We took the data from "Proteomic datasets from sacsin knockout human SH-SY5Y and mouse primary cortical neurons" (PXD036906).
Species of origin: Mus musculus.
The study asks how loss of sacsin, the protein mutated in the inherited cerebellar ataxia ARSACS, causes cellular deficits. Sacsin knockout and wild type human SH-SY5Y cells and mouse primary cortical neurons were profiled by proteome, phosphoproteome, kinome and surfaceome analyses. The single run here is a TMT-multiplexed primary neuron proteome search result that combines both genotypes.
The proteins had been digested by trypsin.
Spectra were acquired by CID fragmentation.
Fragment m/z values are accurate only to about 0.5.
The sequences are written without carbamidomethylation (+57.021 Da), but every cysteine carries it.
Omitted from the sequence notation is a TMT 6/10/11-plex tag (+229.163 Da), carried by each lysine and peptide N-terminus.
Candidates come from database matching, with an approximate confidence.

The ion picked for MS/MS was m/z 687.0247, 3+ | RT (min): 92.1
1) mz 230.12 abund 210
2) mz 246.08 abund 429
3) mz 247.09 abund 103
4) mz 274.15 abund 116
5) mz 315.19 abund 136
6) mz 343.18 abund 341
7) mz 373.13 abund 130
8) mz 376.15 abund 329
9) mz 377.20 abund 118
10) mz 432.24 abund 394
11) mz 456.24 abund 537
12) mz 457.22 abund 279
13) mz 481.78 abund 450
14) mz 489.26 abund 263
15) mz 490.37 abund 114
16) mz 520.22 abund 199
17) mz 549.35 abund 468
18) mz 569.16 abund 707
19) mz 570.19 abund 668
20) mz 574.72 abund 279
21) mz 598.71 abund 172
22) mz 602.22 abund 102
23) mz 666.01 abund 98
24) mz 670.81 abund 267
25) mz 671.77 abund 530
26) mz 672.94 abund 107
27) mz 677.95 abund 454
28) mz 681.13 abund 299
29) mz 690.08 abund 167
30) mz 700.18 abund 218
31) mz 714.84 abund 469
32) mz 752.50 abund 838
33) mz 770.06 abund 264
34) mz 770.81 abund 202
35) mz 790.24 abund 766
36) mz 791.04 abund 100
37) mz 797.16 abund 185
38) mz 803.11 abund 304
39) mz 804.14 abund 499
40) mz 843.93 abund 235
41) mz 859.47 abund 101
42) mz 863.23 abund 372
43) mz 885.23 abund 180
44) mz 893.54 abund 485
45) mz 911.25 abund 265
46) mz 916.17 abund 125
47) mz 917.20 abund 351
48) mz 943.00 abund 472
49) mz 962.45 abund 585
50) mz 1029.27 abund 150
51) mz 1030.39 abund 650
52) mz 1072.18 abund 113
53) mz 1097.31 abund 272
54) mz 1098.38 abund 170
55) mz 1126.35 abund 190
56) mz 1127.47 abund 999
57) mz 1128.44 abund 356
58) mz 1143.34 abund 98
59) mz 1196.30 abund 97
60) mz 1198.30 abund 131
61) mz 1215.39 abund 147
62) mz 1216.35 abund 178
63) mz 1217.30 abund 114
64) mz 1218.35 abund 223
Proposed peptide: DNQLYVWNNYFVVR (prob. 0.99)
Elemental formula: C94[13C]4H140N23[15N]O25
Precursor mass error: -0.2 ppm
Bonds covered: 7 of 13
From protein: Adhesion G protein-coupled receptor L1 (Adgrl1, Q80TR1)
Neutral mass: 2058.052 Da
Stretches of unproven order: D1-Y5, N8-Y10
Explained peaks:
y2 274.15
y3 373.13
y7^2 456.24
y4 520.22
y8^2 549.35
b7^2 574.72
y9^2 598.71
b11^2 843.93
b12^2 893.54
b13^2 943.00
b6 962.45